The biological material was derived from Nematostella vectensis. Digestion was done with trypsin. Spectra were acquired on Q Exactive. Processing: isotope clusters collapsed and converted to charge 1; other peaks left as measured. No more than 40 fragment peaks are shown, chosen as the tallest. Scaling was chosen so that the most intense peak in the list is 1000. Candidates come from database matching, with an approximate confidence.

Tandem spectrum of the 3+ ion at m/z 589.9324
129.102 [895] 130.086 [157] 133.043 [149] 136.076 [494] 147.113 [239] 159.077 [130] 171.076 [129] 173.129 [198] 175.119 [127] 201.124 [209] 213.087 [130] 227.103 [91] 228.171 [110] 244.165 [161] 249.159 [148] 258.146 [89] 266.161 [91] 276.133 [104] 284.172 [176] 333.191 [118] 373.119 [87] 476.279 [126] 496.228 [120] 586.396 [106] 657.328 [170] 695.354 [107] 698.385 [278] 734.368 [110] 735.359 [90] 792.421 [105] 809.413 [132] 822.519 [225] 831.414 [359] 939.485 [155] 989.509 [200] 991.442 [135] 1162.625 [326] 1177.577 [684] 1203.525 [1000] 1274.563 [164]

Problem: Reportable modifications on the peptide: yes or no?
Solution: Modified: yes (carbamidomethylation on C9).

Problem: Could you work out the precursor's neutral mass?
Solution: In daltons, 1766.775, from (m/z − 1.00728) × 3.

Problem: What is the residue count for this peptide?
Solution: Residue count: 15.

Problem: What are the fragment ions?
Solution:
y1-H2O 129.102
y1-NH3 130.086
Imm-C(cam) 133.043
Imm-Y 136.076
y1 147.113
b2 159.077
y2 333.191
int(PDC(+57.02)) 373.119
y7++ 496.228
y5 734.368
y6 831.414
y7 991.442
y9 1203.525
y10 1274.563

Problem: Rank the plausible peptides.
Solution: TGFSTAPDC(+57.02)PYTHWK
Match confidence: 99%

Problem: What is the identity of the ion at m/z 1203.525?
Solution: The m/z 1203.525 peak is y9, meaning the last 9 residues (PDCPYTHWK), charge 1+.

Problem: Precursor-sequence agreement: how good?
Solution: +1.8 ppm, based on a calculated m/z of 589.9314.

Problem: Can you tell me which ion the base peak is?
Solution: Peak at m/z 1203.525, assigned y9: the last 9 residues (PDCPYTHWK), charge 1+.

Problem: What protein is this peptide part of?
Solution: type I protein arginine methyltransferase (NEMVEDRAFT_v1g179399, A7RLI7), residues 308 to 322.